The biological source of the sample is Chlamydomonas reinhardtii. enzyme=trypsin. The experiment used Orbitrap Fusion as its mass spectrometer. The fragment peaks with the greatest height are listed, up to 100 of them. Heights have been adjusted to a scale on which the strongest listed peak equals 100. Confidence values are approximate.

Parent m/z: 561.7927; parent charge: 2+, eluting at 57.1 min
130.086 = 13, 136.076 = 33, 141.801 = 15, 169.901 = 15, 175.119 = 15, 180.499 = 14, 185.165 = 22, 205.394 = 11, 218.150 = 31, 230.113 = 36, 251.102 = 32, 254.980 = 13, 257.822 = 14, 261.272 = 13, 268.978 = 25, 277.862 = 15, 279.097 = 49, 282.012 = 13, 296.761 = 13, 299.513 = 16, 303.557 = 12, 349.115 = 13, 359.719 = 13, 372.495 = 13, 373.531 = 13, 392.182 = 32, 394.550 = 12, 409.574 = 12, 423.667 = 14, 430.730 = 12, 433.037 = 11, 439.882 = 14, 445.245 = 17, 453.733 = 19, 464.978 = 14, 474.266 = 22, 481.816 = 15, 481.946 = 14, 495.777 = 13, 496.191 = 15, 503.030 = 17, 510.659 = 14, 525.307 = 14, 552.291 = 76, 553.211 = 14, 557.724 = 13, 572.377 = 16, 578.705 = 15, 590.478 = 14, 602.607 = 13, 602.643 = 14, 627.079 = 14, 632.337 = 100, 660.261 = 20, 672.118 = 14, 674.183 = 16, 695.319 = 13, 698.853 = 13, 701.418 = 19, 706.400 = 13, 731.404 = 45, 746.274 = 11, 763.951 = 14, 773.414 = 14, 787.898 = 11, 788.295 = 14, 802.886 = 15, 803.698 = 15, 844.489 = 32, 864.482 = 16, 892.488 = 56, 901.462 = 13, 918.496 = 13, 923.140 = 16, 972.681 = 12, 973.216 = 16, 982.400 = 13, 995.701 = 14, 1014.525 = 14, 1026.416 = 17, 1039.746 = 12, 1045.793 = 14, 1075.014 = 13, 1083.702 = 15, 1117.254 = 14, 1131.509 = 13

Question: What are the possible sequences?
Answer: YDLVSAPTTR (confidence 99%)

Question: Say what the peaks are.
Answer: imm. Y at 136.076, y(1) at 175.119, a(2) at 251.102, b(2) at 279.097, b(3) at 392.182, y(4) at 474.266, y(6) at 632.337, y(7) at 731.404, y(8) at 844.489

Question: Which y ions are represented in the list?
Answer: y1, y4, y6, y7 and y8.